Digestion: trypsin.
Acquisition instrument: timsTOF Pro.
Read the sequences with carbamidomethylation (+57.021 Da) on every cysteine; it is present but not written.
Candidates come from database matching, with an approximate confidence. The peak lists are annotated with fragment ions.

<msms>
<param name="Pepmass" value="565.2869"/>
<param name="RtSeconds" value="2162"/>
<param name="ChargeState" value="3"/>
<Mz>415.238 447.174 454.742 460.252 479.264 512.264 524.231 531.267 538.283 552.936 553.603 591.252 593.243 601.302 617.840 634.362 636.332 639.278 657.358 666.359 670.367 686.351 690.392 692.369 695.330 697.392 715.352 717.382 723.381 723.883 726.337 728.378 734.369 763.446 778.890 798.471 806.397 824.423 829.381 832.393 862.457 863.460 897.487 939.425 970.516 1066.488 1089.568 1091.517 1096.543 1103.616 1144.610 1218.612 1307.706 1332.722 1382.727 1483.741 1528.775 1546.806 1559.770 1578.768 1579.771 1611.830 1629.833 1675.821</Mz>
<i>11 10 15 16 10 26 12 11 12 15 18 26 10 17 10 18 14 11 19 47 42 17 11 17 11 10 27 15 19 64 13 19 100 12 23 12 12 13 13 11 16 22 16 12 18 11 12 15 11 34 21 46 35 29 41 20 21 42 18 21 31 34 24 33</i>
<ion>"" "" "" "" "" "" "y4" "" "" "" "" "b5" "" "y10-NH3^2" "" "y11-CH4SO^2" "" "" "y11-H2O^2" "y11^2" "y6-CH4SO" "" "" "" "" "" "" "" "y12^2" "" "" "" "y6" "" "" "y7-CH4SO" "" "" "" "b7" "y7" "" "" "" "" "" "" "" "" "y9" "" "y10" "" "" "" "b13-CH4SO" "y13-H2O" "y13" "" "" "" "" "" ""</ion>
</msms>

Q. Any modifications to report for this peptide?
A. Yes, the peptide has oxidation on M1 and oxidation on M13.

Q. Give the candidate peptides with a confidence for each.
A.
1. M[Oxidation]TNLDLQKPLETM[Oxidation]K: 99%

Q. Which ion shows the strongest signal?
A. The ion observed at m/z 734.369 is y6. It represents the last 6 residues (PLETMK), charge 1+.

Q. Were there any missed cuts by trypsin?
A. There are none.